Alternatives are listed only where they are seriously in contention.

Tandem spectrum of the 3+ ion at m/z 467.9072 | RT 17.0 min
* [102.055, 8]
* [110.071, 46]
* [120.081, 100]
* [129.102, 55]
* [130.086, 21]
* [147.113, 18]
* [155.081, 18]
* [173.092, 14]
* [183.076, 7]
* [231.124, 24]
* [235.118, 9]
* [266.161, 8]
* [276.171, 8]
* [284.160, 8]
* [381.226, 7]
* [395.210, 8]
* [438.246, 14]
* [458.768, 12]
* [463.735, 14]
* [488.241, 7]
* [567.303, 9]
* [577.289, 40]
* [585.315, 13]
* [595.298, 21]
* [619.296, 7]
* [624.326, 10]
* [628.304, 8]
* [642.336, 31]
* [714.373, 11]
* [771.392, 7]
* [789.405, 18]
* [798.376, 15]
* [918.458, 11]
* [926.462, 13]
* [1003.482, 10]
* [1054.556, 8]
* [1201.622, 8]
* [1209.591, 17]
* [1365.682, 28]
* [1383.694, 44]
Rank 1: EAFKHFGFGPHK
Certainty: 99%
Alternatives: n/a
Formula: C68H92N18O15; Mass error: +0.6 ppm; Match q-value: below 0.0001; Protein: Large ribosomal subunit protein uL15/eL18 domain-containing protein (SMACR_06165, A0A8S8ZWQ9); Species: Sordaria macrospora; Residues whose order the peaks leave open: E1-A2, P10-H11
Marked peaks:
- 102.055: a1
- 110.071: imm H
- 120.081: imm F
- 129.102: y1-H2O
- 130.086: y1-NH3
- 147.113: y1
- 155.081: int GP
- 173.092: a2
- 183.076: b2-H2O
- 235.118: int PH
- 266.161: y2-H2O
- 276.171: int FK
- 381.226: y3
- 395.210: y7++
- 438.246: y4
- 463.735: y8++
- 585.315: y5
- 595.298: b5-H2O
- 619.296: b11-H2O++
- 628.304: b11++
- 642.336: y6
- 789.405: y7
- 926.462: y8
- 1003.482: b9-H2O
- 1054.556: y9
- 1201.622: y10

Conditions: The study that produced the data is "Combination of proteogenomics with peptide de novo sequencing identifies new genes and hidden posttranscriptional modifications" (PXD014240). The biological source of the sample is Sordaria macrospora. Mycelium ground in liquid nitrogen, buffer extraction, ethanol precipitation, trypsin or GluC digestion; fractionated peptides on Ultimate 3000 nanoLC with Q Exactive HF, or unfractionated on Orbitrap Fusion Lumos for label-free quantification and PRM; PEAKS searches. Sample details: strain: R19027 (wild type); genotype: wild type; genome: PRJNA391581; material: mycelium; time: 7 days; medium: BMM liquid medium; method: trypsin digestion, pH 8. Cleavage enzyme: trypsin.